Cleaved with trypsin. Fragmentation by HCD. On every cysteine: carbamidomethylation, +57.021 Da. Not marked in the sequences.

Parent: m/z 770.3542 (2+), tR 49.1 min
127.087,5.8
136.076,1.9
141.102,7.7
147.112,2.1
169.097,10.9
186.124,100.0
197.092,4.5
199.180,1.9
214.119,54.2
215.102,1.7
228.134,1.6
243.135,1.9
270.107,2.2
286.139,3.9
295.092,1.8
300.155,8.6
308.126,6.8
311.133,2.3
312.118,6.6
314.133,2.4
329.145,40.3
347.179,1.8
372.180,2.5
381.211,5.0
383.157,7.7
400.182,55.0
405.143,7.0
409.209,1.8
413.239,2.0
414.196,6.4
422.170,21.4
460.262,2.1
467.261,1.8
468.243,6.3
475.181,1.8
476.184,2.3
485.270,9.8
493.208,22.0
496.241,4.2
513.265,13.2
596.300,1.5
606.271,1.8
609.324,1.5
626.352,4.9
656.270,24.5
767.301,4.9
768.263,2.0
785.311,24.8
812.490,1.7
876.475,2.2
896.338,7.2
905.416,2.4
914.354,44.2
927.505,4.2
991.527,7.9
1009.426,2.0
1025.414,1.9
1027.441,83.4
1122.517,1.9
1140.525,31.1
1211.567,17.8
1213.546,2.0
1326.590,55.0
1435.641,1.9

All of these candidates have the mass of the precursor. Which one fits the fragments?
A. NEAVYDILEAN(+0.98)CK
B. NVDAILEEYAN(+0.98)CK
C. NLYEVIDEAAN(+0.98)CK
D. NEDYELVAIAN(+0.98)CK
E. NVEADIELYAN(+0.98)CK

B fits best. In terms of matched b and y ions, the counts are 4 for A, 15 for B, 4 for C, 3 for D and 7 for E.

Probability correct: 0.99
Peak identities:
| m/z | ion |
|---|---|
| 136.076 | Imm-Y |
| 147.112 | y_1 |
| 186.124 | a_2 |
| 197.092 | b_2-NH3 |
| 214.119 | b_2 |
| 215.102 | VD internal |
| 243.135 | LE internal |
| 286.139 | VDA internal |
| 300.155 | DAI internal |
| 311.133 | b_3-H2O |
| 312.118 | b_3-NH3 |
| 329.145 | b_3 |
| 383.157 | b_4-NH3 |
| 400.182 | b_4 |
| 405.143 | y_3-NH3 |
| 413.239 | DAIL internal |
| 422.170 | y_3 |
| 476.184 | y_4-NH3 |
| 485.270 | a_5 |
| 493.208 | y_4 |
| 496.241 | b_5-NH3 |
| 513.265 | b_5 |
| 609.324 | b_6-NH3 |
| 626.352 | b_6 |
| 656.270 | y_5 |
| 767.301 | y_6-H2O |
| 785.311 | y_6 |
| 896.338 | y_7-H2O |
| 914.354 | y_7 |
| 1009.426 | y_8-H2O |
| 1027.441 | y_8 |
| 1122.517 | y_9-H2O |
| 1140.525 | y_9 |
| 1211.567 | y_10 |
| 1326.590 | y_11 |